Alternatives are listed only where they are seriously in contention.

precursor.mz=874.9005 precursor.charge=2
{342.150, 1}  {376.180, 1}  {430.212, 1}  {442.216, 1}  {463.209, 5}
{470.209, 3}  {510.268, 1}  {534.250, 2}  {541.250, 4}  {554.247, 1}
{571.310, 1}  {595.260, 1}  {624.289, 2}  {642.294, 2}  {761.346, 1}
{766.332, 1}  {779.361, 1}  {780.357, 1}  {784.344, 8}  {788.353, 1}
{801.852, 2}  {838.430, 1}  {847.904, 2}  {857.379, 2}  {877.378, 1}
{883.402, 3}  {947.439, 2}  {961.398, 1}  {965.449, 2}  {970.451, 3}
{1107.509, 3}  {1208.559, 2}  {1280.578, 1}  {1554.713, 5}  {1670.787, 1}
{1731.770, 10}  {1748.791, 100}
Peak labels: b3+ at 342.150; y4+ at 376.180; y9++ at 442.216; y5+ at 463.209; b4+ at 470.209; y6+ at 534.250; b5+ at 541.250; y11++ at 554.247; b6-H2O+ at 624.289; b6+ at 642.294; b7-H2O+ at 761.346; y8-H2O+ at 766.332; b7+ at 779.361; y8+ at 784.344; b16++ at 801.852; y9+ at 883.402; b9-H2O+ at 947.439; b9+ at 965.449; y10+ at 970.451; y11+ at 1107.509; y12+ at 1208.559; y15+ at 1554.713; precursor+ at 1748.791
Shortlist:
* GHFQATHSVYSASGGDK	99%
Mods: none
Formula: C75H109N23O26
Cleavages seen: 12 of 16
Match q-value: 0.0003
Protein: Adam6 protein (Adam6a, Q32NZ3)
Precursor neutral mass: 1747.786 Da
Residues the ladder does not order: G1-H2, Y10-S11, G14-D16

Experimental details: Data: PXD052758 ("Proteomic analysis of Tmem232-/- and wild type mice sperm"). The sample was obtained from Mus musculus. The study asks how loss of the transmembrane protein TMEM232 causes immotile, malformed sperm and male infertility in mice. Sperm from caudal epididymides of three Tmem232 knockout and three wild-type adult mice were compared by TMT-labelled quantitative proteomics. Sample details: material: sperm from caudal epididymis; time: 8 weeks old; multiplexed genotypes: Tmem232 knockout and wild type. The peptides result from digestion with trypsin. The spectra were recorded on timsTOF Pro. Note that fragments of known charge are reported as if singly charged.